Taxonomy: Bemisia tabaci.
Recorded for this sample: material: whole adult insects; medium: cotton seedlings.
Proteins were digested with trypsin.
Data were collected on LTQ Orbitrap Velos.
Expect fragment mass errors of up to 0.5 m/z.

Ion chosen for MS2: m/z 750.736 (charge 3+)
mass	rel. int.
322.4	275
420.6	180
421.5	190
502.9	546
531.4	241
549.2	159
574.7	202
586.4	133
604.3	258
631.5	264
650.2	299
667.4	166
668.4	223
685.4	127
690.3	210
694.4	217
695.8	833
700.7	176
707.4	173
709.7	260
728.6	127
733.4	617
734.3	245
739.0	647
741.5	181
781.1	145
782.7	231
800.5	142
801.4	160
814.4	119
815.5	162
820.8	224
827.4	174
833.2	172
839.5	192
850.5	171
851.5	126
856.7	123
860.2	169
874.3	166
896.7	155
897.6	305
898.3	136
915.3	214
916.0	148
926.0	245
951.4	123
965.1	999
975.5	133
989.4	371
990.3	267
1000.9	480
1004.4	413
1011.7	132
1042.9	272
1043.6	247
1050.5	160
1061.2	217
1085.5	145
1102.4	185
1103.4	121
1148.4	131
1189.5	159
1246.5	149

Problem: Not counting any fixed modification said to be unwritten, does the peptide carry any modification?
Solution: No modifications to list.

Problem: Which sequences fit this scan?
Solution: AVSSINNFGVISGPGVTTQVRF
How sure: high

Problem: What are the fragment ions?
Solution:
* 549.2 = y4
* 650.2 = y5
* 850.5 = y7
* 1004.4 = y9
* 502.9 = y9++
* 1148.4 = y11
* 574.7 = y11++
* 631.5 = y12++
* 782.7 = y15++
* 833.2 = b8
* 989.4 = b10
* 1102.4 = b11
* 1189.5 = b12
* 1246.5 = b13
* 915.3 = b19++
* 965.1 = b20++
* 1042.9 = b21++
* 586.4 = b12-H2O++
* 741.5 = b16-H2O++
* 990.3 = b10 iso1
* 1103.4 = b11 iso1

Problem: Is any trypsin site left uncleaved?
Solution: Cleavage did not occur after R21; the total is 1.